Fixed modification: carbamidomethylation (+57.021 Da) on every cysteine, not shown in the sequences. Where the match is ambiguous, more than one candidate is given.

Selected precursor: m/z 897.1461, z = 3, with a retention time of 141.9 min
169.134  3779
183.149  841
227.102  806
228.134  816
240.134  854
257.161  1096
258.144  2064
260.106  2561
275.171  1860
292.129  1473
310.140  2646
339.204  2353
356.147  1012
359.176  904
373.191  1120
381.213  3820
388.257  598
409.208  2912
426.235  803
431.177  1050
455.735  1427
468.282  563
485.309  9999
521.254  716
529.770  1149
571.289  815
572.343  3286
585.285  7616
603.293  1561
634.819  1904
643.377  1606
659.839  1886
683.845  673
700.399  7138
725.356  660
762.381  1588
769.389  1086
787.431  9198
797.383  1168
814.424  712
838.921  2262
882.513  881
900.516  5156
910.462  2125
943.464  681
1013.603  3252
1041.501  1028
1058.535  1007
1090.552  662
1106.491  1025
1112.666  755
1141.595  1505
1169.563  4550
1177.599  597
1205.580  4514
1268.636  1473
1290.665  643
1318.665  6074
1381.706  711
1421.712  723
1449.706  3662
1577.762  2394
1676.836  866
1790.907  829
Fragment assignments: y2 +QK (275.171), y3 +L (388.257), y4 +P (485.309), y5 +S (572.343), y6 +A (643.377), y7 +G (700.399), y8 +S (787.431), y9 +L (900.516), y10 +I (1013.603), y11 +V (1112.666), b3 +(pyro)-QTP (310.140), b4 +V (409.208), b11 (1205.580), b11++ (603.293), b12 +L (1318.665), b12++ (659.839), b13 +M (1449.706), b13++ (725.356), b14 +Q (1577.762), b15 +V (1676.836), b15++ (838.921), y2-H2O (257.161), y2-NH3 (258.144), y4-NH3 (468.282), y9-H2O (882.513), b3-H2O (292.129), a4 (381.213), a12 (1290.665), a13 (1421.712), int. PE (227.102), int. QV (228.134), int. MQ (260.106), int. PLQ (339.204), int. PEE (356.147), int. MQV (359.176), int. LMQ (373.191), int. SPLQ (426.235)
Leading candidate: (pyro)-QTPVPEEGREVLMQVILSGASPLQK
Assignment confidence: tentative
Next best: (pyro)-QTPVPEEGREVLMQVLLSGASPLQK (tentative)

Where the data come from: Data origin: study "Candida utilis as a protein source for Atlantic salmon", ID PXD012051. The biological material was derived from Salmo salar. Conditions of this sample: material: blood plasma. Digestion: trypsin. These spectra were measured on Q Exactive.